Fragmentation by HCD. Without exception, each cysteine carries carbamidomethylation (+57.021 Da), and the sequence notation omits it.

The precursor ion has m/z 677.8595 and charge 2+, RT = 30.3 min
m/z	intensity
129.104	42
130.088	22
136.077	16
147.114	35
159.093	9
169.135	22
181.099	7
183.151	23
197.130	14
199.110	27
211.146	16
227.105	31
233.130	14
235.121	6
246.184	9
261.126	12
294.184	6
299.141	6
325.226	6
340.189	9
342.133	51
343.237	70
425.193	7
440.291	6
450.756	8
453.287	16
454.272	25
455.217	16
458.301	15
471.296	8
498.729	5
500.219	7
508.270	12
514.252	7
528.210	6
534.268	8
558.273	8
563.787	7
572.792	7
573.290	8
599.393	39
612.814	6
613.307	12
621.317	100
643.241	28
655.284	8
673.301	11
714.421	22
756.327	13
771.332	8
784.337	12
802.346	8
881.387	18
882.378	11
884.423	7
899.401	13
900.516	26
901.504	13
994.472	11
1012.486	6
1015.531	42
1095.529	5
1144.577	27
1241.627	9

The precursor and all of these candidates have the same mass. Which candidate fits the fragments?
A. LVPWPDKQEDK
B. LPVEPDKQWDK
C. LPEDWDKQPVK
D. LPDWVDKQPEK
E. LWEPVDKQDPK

C

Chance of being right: 99%
Peaks accounted for:
129.10 y1-H2O
130.09 y1-NH3
147.11 y1
159.09 immonium W
169.14 int PV-CO
183.15 a2
197.13 int PV
199.11 int PE-CO
211.15 b2
227.11 int PE
246.18 y2
325.23 y3-H2O
340.19 b3
342.13 int PED
343.24 y3
450.76 y7++
453.29 y4-H2O
454.27 y4-NH3
455.22 b4
471.30 y4
508.27 y8++
528.21 int PEDW
558.27 int WDKQ
563.79 y9-H2O++
572.79 y9++
573.29 y9++ isotope
599.39 y5
621.32 y10++
643.24 int PEDWD
714.42 y6
756.33 b6
884.42 b7
994.47 b8-H2O
1012.49 b8
1015.53 y8
1144.58 y9
1241.63 y10